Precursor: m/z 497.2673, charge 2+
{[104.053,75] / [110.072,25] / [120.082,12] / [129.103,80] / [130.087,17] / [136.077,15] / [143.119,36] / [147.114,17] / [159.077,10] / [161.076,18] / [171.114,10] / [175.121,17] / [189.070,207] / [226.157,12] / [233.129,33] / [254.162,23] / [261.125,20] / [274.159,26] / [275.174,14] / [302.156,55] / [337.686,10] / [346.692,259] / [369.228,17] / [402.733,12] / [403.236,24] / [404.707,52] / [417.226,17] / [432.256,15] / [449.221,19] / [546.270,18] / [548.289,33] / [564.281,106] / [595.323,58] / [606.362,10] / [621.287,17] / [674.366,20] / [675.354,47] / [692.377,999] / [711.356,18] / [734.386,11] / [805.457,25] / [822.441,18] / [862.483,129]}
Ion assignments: 147.114 is y1, 432.256 is y3, 595.323 is y4, 692.377 is y5, 346.692 is y5++, 805.457 is y6, 403.236 is y6++, 862.483 is y7, 189.070 is b2, 302.156 is b3, 129.103 is y1-H2O, 130.087 is y1-NH3, 674.366 is y5-H2O, 675.354 is y5-NH3, 337.686 is y5-H2O++, 161.076 is a2, 274.159 is a3, 143.119 is internal GI-CO, 171.114 is internal GI, 233.129 is internal PY-CO, 261.125 is internal PY, 417.226 is internal PYR, 546.270 is internal PYRE, 104.053 is imm(M), 136.077 is imm(Y)
Likeliest peptide: MGIPYREK [very strong]
PTMs: none
Molecular formula: C44H72N12O12S
Precursor mass error: +8.8 ppm
Bond coverage: 6 of 7

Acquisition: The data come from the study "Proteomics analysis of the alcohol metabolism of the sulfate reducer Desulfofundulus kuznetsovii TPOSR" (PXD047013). The sample was sourced from Desulfofundulus sp. TPOSR. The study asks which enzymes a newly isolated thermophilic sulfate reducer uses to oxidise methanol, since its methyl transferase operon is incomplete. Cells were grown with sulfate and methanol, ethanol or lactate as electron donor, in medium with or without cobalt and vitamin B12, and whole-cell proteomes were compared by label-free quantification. Conditions of this sample: strain: TPOSR (DSM 110707); genome: GCF_011393055.1; material: cells; treatment: methanol (20 mM) as electron donor; time: mid-exponential phase. Proteolysis was carried out with trypsin. Fragment spectra were generated by HCD and measured on Orbitrap Exploris 480.